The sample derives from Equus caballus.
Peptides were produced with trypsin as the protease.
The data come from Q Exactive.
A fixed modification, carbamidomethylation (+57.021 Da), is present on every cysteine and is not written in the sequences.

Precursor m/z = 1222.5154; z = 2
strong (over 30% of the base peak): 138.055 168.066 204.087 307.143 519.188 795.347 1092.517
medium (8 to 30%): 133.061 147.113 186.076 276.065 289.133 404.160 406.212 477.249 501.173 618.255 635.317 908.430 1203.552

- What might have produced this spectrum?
  1. DCKDVDECTTQPSICGTAVCK (almost certain)

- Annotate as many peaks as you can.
  y1 147.113
b2 276.065
y2-H2O 289.133
y2 307.143
b3 404.160
y3 406.212
y4 477.249
b4-H2O 501.173
b4 519.188
b5 618.255
y6 635.317
y7 795.347
y8 908.430
y10 1092.517
y11-NH3 1203.552

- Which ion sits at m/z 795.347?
  At m/z 795.347 the ion is y7, which denotes the last 7 residues (CGTAVCK), charge 1+.

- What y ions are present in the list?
  y1, y2, y3, y4, y6, y7, y8 and y10.